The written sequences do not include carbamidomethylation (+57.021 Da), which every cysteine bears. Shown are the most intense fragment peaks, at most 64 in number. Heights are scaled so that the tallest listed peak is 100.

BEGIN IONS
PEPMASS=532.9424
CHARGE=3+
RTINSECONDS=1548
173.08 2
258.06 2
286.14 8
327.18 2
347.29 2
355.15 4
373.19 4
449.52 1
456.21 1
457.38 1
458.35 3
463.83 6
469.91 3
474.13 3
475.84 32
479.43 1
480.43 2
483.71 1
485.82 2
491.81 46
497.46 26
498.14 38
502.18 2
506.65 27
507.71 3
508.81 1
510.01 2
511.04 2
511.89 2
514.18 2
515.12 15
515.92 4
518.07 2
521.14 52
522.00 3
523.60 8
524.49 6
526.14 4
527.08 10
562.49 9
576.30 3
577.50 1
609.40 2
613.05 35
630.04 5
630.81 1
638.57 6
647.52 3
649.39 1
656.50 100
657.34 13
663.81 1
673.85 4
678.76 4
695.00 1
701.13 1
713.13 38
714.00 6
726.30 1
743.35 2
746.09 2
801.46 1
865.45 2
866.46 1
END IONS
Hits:
1. GDISTTQDKLDYIK (probable)
Calculated monoisotopic mass: 1595.8043 Da
Error: +0.7 ppm
Explained intensity: 43%
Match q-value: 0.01
Precursor neutral mass: 1595.805 Da
Order not fixed by the main ion series: G1-D2, Q7-K14
What each peak is: 173.08 b2; 286.14 b3; 355.15 b4-H2O; 373.19 b4; 474.13 b5; 475.84 y12³⁺; 511.89 y8²⁺; 527.08 p-H2O³⁺; 562.49 y9²⁺; 613.05 y10²⁺; 656.50 y11²⁺; 713.13 y12²⁺

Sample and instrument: The sample was prepared from Eubacterium limosum. Sample conditions: strain: ATCC 8486; genome: CP019962.1; material: cells; treatment: gamma-butyrobetaine as growth substrate; dose: 50 mM; medium: defined anaerobic low salt medium. The proteins underwent trypsin digestion. Run on Orbitrap Fusion. Fragments were measured at unit resolution, so match them within 0.5 m/z.